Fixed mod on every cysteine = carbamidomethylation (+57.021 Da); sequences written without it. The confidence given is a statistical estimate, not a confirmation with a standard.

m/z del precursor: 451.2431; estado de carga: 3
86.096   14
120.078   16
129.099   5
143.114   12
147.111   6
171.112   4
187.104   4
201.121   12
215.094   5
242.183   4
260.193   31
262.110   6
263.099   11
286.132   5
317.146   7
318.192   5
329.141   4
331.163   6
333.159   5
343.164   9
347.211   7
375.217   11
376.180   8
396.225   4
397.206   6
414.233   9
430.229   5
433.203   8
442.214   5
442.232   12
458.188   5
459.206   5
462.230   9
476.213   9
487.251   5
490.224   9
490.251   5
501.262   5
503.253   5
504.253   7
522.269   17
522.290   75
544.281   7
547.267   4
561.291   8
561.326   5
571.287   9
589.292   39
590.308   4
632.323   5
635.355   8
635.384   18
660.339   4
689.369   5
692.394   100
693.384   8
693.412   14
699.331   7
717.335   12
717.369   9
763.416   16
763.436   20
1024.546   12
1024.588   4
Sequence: VDLGGFAGLFDLK
Chance of being right: 99%
Not ruled out: -
Modified residues: none
Precursor mass error: -8.0 ppm
Taxon: Homo sapiens
Measured neutral mass: 1350.707 Da
Residues the ladder does not order: V1-L3
Assigned peaks:
- 86.096: Imm-L/I
- 120.078: Imm-F
- 147.111: y1
- 171.112: int(LG)
- 187.104: a2
- 260.193: y2
- 318.192: y5 2+
- 343.164: int(DLGG)
- 375.217: y3
- 414.233: a5
- 442.232: b5
- 504.253: y10-NH3 2+
- 522.290: y4
- 571.287: b6-H2O
- 589.292: b6
- 635.384: y5
- 660.339: b7
- 692.394: y6
- 717.369: b8
- 763.436: y7
- 1024.546: y10

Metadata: Organism(s): Homo sapiens. Conditions of this sample: material: induced pluripotent stem cells; strain: 32R1-P32. Enzyme used for proteolysis: trypsin. Tandem mass spectra were obtained on TripleTOF 5600.